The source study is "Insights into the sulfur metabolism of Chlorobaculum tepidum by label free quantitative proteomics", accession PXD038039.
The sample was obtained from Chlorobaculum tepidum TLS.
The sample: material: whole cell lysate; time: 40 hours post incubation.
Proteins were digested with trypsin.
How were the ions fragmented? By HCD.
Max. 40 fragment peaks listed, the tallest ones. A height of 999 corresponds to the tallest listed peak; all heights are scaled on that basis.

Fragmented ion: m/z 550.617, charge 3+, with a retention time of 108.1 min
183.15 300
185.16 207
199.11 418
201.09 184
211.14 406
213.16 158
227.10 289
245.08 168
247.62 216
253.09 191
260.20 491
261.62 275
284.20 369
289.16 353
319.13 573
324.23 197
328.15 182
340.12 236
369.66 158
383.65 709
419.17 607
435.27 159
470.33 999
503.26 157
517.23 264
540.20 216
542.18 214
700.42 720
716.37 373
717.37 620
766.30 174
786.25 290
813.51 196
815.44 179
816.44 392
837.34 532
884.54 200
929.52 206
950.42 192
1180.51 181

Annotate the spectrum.
internal-PL-CO = 183.15, a2 = 199.11, internal-EA = 201.09, internal-PL = 211.14, b2 = 227.10, internal-DE = 245.08, internal-HD = 253.09, y2 = 260.20, b5^2 = 261.62, b6^2 = 319.13, internal-PLL = 324.23, internal-TEP = 328.15, b7^2 = 383.65, b8^2 = 419.17, y4 = 470.33, b10-H2O^2 = 517.23, y6 = 700.42, b7 = 766.30, y7 = 813.51, b8 = 837.34, y8 = 884.54, b9 = 950.42, b11 = 1180.51

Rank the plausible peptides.
PESAHDEAITEPLLK, probability 99%

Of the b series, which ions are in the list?
b2, b5, b6, b7, b8, b9 and b11.

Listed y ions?
y2, y4, y6, y7 and y8.

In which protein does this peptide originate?
phosphoglycolate phosphatase (gph, Q8KE05), residues 66 to 80.